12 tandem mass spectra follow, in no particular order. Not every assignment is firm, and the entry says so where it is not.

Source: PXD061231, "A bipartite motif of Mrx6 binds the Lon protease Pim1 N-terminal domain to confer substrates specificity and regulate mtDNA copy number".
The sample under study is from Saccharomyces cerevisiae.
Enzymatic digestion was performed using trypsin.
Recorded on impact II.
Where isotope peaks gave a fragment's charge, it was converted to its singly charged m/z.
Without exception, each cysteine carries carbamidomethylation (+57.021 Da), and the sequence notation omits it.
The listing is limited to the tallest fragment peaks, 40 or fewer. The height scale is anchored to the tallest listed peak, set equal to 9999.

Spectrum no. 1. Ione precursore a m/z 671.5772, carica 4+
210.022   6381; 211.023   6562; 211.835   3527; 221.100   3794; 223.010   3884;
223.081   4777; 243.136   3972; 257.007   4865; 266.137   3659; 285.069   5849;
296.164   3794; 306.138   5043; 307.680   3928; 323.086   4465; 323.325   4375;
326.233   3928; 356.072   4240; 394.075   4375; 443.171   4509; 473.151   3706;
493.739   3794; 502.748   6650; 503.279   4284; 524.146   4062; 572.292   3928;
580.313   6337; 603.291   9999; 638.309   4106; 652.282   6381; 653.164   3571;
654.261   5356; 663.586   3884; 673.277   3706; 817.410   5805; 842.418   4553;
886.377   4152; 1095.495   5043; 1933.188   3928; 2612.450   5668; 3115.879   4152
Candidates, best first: {"EIAPWCEIDPINELWTLQNGER": 0.60, "none of these": 0.40}
Measured neutral mass: 2682.280 Da
Marked peaks: b(2) = 243.136, b(3)-H2O = 296.164, y(8)-NH3 2+ = 493.739, y(5) = 603.291, y(7) = 817.410, b(7) = 886.377

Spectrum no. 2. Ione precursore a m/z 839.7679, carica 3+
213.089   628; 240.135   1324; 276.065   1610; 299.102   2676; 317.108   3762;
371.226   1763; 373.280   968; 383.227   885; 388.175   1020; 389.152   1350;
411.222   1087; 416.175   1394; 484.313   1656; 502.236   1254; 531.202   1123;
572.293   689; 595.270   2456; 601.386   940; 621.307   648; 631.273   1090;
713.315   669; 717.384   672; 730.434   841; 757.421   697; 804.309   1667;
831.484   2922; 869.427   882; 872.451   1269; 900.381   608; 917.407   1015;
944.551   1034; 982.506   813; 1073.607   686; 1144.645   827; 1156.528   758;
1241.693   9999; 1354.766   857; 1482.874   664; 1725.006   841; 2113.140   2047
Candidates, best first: {"KTSPTGVSNDVM(ox)GSVPRHPFFLK": 0.55, "none of these": 0.45}
Measured neutral mass: 2516.282 Da
Marked peaks: b(6) = 572.293, b(9) = 872.451, y(7) = 944.551, b(19) 2+ = 982.506

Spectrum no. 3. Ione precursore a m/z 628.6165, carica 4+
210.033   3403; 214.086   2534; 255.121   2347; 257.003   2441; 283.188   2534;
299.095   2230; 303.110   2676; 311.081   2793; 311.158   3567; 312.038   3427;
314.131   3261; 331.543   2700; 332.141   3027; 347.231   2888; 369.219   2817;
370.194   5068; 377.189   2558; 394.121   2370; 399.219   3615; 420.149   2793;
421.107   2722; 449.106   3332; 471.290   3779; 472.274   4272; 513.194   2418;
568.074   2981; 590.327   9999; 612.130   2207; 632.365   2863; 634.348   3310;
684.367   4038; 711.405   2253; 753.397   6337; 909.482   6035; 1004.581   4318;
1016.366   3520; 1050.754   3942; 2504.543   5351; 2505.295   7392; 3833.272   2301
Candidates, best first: {"GKPNSTVLATTAGALGLLTLDGIISK": 0.60, "none of these": 0.40}
Measured neutral mass: 2510.437 Da
Marked peaks: y(3) = 347.231, y(9)-H2O 2+ = 471.290, y(6) = 632.365, b(7) = 684.367, b(16)-H2O 2+ = 711.405

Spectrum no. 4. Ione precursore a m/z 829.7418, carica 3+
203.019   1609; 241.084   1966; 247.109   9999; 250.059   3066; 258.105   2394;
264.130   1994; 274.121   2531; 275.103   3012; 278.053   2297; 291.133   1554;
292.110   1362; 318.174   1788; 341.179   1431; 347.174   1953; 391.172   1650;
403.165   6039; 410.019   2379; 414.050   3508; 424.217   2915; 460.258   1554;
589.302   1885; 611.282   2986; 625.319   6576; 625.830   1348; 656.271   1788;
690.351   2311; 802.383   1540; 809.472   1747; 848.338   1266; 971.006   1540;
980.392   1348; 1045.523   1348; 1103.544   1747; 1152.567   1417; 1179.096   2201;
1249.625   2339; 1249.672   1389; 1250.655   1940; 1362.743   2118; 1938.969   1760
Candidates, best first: {"QYQETESMKIPTDQASLINYK": 0.90}
Calculated mass: 2486.1999 Da | Cleavages seen: 5 of 20 | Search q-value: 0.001 | Protein's organism: Saccharomyces cerevisiae | Measured neutral mass: 2486.204 Da
Marked peaks: a(2) = 264.130, b(2)-H2O = 274.121, b(2)-NH3 = 275.103, int SMK = 347.174, b(3)-NH3 = 403.165, y(3) = 424.217, int SMKI = 460.258, b(10)-NH3 2+ = 611.282, y(11) 2+ = 625.319, b(7)-H2O = 848.338, y(10) = 1152.567, y(11) = 1249.625, y(12) = 1362.743, y(17) = 1938.969

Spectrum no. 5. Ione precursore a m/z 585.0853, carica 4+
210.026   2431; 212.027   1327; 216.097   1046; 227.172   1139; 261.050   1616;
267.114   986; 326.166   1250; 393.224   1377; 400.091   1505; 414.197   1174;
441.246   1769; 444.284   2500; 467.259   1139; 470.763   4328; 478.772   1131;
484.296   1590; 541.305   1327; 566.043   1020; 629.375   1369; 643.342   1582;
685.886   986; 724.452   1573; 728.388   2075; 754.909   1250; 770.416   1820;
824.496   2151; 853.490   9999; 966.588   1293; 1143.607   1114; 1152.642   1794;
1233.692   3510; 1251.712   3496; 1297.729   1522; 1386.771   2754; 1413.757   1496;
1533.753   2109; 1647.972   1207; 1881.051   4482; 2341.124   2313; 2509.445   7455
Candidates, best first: {"ARDAKPIEVLGTYVPVPSPVTK": 0.60, "none of these": 0.40}
Measured neutral mass: 2336.312 Da
Marked peaks: b(8) 2+ = 441.246, y(4) = 444.284, y(8) = 824.496, b(12)-H2O = 1233.692, b(12) = 1251.712

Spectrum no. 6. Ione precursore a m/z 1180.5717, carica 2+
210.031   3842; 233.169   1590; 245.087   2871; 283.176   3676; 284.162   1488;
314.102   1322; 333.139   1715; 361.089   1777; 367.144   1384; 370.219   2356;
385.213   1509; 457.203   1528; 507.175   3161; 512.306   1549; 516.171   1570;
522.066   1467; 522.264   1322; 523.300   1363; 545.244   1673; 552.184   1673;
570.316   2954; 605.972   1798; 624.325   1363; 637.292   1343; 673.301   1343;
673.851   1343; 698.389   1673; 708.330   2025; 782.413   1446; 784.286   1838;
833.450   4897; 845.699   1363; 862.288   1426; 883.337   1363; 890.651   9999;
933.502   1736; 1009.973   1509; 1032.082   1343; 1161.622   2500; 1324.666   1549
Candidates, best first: {"GSDEYIEELYSQLPLTSYPR": 0.90}
Calculated mass: 2359.1220 Da | Cleavages seen: 5 of 19 | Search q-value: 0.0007 | Protein's organism: Saccharomyces cerevisiae | Measured neutral mass: 2359.129 Da
Marked peaks: y(4) = 522.264, b(5) = 552.184, y(7) = 833.450, y(10) = 1161.622, y(11) = 1324.666

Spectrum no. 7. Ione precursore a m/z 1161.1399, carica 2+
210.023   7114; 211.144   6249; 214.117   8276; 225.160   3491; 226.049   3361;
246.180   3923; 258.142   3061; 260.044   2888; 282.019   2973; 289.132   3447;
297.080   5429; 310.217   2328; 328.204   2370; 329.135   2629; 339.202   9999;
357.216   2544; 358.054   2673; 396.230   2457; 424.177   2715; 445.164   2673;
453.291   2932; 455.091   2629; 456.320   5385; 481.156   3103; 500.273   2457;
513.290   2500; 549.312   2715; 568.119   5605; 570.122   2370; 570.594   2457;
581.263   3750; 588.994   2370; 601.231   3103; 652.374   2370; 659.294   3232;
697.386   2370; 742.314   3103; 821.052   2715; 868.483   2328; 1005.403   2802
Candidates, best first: {"VGLSIVNVEQIDNENQIPLVK": 0.60, "none of these": 0.40}
Measured neutral mass: 2320.265 Da
Marked peaks: y(2) = 246.180, b(4)-H2O = 339.202, b(4) = 357.216, y(4) = 456.320

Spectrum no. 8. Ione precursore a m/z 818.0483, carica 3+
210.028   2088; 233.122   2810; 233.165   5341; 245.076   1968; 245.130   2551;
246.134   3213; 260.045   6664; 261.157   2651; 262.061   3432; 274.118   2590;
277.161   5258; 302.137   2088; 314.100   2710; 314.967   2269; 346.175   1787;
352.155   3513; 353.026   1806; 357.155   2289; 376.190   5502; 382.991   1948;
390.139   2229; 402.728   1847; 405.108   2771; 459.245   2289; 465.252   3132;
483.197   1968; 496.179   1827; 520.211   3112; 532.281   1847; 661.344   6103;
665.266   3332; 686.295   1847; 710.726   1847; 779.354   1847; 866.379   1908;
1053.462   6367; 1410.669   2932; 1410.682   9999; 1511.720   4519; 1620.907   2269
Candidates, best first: {"LFDECLYTPFIYNDWRGDK": 0.90}
Calculated mass: 2451.1205 Da | Cleavages seen: 7 of 18 | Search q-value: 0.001 | Protein's organism: Saccharomyces cerevisiae | Measured neutral mass: 2451.123 Da
Marked peaks: a(2) = 233.165, b(2) = 261.157, y(3)-NH3 = 302.137, int TPF = 346.175, b(3) = 376.190, int DEC = 405.108, y(5) = 661.344, b(5) = 665.266, y(8) = 1053.462, y(11) = 1410.682, y(12) = 1511.720

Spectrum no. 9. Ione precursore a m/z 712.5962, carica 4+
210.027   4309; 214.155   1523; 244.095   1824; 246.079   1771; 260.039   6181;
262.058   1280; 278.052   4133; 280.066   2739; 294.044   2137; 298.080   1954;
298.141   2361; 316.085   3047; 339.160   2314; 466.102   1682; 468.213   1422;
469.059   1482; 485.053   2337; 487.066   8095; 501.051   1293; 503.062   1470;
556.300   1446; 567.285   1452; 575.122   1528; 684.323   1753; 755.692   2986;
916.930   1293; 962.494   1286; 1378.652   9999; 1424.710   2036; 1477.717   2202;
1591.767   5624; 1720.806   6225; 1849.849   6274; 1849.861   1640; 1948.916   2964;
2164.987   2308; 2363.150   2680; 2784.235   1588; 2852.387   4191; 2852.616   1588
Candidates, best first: {"QLNEVVDTVEENVSTEKEQETDRR": 0.90}
Calculated mass: 2846.3530 Da | Cleavages seen: 7 of 23 | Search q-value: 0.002 | Protein's organism: Saccharomyces cerevisiae | Measured neutral mass: 2846.356 Da
Marked peaks: a(2) = 214.155, b(4)-NH3 = 468.213, y(11) = 1378.652, y(12) = 1477.717, y(13) = 1591.767, y(14) = 1720.806, y(15) = 1849.849, y(16) = 1948.916, y(18) = 2164.987

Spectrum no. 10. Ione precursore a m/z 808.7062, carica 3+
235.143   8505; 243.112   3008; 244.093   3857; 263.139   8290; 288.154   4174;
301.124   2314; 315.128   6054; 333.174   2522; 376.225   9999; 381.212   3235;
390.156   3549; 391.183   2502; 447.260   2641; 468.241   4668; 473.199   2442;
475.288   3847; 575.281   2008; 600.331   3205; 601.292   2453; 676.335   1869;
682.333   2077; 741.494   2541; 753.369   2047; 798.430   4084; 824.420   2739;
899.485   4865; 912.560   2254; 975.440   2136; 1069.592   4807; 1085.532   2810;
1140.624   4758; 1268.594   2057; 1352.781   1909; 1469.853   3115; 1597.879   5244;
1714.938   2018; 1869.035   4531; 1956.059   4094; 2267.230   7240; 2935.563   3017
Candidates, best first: {"NEALFTANDAEYNFAADVSYAK": 0.90}
Calculated mass: 2423.0917 Da | Cleavages seen: 10 of 21 | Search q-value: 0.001 | Protein's organism: Saccharomyces cerevisiae | Measured neutral mass: 2423.097 Da
Marked peaks: b(2) = 244.093, b(3) = 315.128, y(3) = 381.212, y(4) = 468.241, b(5) = 575.281, b(6) = 676.335, y(6) = 682.333, y(7) = 753.369, y(8) = 824.420, y(10) = 1085.532

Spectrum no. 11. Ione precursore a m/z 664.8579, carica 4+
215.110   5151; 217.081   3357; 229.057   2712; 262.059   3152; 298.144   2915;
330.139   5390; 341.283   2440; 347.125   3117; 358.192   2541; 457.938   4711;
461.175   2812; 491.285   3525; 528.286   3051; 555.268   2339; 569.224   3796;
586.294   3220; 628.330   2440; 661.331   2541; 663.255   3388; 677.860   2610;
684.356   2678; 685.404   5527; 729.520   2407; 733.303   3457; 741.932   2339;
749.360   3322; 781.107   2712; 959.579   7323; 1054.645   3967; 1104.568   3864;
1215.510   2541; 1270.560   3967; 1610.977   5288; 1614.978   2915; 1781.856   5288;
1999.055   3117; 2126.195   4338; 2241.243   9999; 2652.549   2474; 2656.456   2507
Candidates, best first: {"DSNVDCIIEKLPAEITEVELLKK": 0.90}
Calculated mass: 2655.4041 Da | Cleavages seen: 6 of 22 | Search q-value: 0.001 | Protein's organism: Saccharomyces cerevisiae | Measured neutral mass: 2655.402 Da
Marked peaks: y(12) 2+ = 685.404, y(13) 2+ = 741.932, y(8) = 959.579, y(9)-H2O = 1054.645, y(14) = 1610.977, b(16)-NH3 = 1781.856, y(18) = 2126.195, y(19) = 2241.243

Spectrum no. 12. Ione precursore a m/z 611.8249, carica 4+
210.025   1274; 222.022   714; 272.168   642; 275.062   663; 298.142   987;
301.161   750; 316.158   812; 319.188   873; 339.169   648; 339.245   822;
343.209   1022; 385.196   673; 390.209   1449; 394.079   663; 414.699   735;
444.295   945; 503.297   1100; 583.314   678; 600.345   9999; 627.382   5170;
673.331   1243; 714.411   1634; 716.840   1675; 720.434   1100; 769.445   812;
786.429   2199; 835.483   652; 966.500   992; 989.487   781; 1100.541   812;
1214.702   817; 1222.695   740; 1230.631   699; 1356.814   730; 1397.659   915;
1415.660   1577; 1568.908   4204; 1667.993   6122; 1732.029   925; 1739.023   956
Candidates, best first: {"KPLCFNQTQIDSLIWPIQSR": 0.90}
Calculated mass: 2443.2682 Da | Cleavages seen: 8 of 19 | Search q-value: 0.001 | Protein's organism: Saccharomyces cerevisiae | Measured neutral mass: 2443.270 Da
Marked peaks: y(3) = 390.209, y(4) = 503.297, y(5)-NH3 = 583.314, y(5) = 600.345, b(11) 2+ = 673.331, b(12) 2+ = 716.840, y(6) = 786.429, b(8) = 989.487, b(10) = 1230.631, b(12)-NH3 = 1415.660